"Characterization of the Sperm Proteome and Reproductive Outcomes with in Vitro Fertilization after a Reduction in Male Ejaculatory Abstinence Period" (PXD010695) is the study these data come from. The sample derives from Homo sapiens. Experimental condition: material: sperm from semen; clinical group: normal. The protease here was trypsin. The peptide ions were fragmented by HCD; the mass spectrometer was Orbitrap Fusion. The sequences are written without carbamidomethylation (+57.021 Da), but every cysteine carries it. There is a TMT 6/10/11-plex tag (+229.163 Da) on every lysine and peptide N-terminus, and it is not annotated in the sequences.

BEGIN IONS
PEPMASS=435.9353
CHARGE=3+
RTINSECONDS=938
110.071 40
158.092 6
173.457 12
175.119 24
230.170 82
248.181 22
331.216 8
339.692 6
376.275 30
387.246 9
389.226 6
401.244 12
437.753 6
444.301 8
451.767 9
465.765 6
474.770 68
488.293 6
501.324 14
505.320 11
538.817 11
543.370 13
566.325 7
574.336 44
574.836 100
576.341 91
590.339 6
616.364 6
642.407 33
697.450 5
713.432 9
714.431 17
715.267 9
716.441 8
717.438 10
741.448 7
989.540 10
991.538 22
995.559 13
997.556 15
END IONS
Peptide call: none found
Measured neutral mass: 1304.784 Da